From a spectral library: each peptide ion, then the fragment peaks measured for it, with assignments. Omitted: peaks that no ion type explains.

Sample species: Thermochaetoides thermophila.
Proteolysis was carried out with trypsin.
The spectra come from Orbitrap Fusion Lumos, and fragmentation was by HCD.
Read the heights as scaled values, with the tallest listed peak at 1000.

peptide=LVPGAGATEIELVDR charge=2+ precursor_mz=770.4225
* 185.164; 100 [a2]
* 186.087; 36 [int(GAG)]
* 213.159; 31 [b2]
* 226.118; 105 [int(PGA)]
* 283.139; 64 [int(PGAG)]
* 354.175; 81 [int(PGAGA)]
* 502.296; 36 [y4]
* 631.341; 59 [y5]
* 655.339; 146 [y13-H2O^2+]
* 664.345; 1000 [y13^2+]
* 744.425; 123 [y6]
* 873.466; 102 [y7]
* 974.514; 240 [y8]
* 1045.553; 62 [y9]
* 1102.572; 183 [y10]
* 1173.611; 141 [y11]
* 1230.628; 166 [y12]
* 1327.685; 228 [y13]
Posterior probability: 0.99